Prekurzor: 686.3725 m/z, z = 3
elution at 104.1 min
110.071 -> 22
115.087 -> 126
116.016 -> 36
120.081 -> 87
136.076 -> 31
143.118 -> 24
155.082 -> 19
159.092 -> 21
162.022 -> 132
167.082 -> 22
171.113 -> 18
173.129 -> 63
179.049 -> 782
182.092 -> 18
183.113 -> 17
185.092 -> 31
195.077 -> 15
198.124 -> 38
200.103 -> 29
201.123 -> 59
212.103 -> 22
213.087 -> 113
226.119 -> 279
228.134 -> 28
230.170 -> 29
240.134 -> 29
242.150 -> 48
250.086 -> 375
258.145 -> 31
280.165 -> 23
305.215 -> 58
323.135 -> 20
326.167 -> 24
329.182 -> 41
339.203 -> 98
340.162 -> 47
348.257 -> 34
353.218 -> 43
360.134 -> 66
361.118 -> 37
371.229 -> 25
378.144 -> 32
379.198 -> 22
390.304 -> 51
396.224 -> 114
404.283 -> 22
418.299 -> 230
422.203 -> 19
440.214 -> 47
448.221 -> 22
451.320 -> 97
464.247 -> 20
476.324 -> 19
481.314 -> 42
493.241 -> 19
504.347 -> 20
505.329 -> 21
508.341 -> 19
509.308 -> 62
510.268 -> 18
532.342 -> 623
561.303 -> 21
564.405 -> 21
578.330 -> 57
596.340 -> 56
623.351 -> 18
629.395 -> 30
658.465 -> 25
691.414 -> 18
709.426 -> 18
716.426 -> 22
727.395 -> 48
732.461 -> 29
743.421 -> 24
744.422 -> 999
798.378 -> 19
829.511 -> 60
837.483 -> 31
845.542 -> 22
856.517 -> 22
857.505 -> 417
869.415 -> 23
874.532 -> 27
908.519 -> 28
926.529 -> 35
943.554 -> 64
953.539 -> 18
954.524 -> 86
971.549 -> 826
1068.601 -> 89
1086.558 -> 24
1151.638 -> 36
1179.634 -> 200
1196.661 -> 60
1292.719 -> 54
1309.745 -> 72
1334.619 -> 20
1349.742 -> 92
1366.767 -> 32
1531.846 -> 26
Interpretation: (+304.21)-INPDINPQLGISLQAC(+57.02)
Match probability: 0.99
PTMs: a TMTpro tag on the N-terminus and carbamidomethylation on C16 | Theoretical neutral mass: 2056.0948 Da | Precursor error: +0.4 ppm | Explained intensity: 81% | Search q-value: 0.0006
Assigned peaks:
int(LG-CO): 143.118
int(LG): 171.113
int(IS-CO): 173.129
y1: 179.049
int(IS-H2O): 183.113
int(PD-CO): 185.092
int(PQ-CO): 198.124
int(QA): 200.103
int(IS): 201.123
int(NP): 212.103
int(PD): 213.087
int(PQ): 226.119
int(IN): 228.134
int(GIS-H2O): 240.134
int(QL): 242.150
y2: 250.086
int(GIS): 258.145
whole tag: 305.215
int(SLQ): 329.182
int(PQL): 339.203
int(NPQ): 340.162
y3-H2O: 360.134
y3-NH3: 361.118
int(LGIS): 371.229
y3: 378.144
a1: 390.304
int(PQLG): 396.224
b1: 418.299
int(NPDI): 440.214
a2: 504.347
int(PQLGI): 509.308
b2: 532.342
int(PQLGIS): 596.340
b3: 629.395
a4: 716.426
b4-NH3: 727.395
b4: 744.422
a5: 829.511
b5: 857.505
a6: 943.554
b6-H2O: 953.539
b6-NH3: 954.524
b6: 971.549
b7: 1068.601
y10: 1086.558
b8-NH3: 1179.634
b8: 1196.661
b9-NH3: 1292.719
b9: 1309.745
b10-NH3: 1349.742
b10: 1366.767

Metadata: Origin (species): Rattus norvegicus. Proteolysis was carried out with trypsin. The measurements were made on Q Exactive HF.